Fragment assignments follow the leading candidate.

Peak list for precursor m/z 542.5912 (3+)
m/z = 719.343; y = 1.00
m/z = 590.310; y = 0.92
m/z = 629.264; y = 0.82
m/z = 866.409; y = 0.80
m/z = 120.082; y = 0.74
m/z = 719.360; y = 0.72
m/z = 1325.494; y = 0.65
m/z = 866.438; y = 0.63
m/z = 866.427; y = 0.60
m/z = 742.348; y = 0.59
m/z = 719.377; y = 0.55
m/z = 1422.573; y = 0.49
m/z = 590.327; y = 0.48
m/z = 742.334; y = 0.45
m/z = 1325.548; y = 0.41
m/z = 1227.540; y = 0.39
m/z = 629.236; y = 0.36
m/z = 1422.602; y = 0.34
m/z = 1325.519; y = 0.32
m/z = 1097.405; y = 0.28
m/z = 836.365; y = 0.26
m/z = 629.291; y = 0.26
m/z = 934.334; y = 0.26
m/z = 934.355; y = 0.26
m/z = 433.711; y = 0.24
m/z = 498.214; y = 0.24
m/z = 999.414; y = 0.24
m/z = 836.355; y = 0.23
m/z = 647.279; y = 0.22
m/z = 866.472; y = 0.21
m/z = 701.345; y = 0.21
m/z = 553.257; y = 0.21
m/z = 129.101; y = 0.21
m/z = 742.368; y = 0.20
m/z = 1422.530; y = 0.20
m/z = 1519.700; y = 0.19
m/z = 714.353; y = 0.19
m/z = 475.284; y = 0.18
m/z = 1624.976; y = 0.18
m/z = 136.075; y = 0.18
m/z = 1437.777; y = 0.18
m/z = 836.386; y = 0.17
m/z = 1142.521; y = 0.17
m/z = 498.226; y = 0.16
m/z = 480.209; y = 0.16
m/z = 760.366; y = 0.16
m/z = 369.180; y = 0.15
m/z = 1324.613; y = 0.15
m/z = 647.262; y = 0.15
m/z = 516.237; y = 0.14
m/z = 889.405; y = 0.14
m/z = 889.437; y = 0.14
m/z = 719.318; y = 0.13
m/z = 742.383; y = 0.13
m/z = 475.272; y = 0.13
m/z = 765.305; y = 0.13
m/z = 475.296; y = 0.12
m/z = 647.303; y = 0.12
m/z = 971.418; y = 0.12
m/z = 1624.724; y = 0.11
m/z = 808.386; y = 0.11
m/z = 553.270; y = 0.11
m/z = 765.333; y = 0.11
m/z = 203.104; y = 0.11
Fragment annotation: 475.284 y4, 590.310 y5 +D, 719.360 y6 +E, 866.427 y7 +F, 433.711 y7 2+, 516.237 b4, 647.262 b5 +M, 760.366 b6 +I, 129.101 y1-H2O, 701.345 y6-H2O, 369.180 b3-H2O, 498.214 b4-H2O, 629.264 b5-H2O, 742.348 b6-H2O, 889.405 b7-H2O, 120.082 imm F
Peptide candidates:
1. EEKEMIFEDTNLK, confident
Elemental formula: C70H112N16O26S
Intensity explained: 32%
From protein: Tyrosine-protein phosphatase non-receptor type 1 (PTPN1, P18031)
Protein positions: 129-141
Protein's organism: Homo sapiens
Precursor neutral mass: 1624.752 Da

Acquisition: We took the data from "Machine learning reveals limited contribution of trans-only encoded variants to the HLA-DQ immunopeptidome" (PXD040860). Derived from Homo sapiens. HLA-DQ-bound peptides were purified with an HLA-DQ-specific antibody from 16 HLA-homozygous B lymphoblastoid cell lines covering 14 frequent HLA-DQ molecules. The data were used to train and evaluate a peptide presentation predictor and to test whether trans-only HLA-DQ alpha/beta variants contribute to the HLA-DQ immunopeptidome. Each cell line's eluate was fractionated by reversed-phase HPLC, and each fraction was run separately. The sample: run type: fraction series; strain: IHW09004; material: HLA-homozygous B lymphoblastoid cells; medium: RPMI with 15% fetal bovine serum and sodium pyruvate; extract: HLA-DQ-bound peptides (SPVL3 antibody affinity eluate); fraction: RP-HPLC fraction 20. No protease was used to prepare these peptides. For these measurements the instrument was TripleTOF 5600.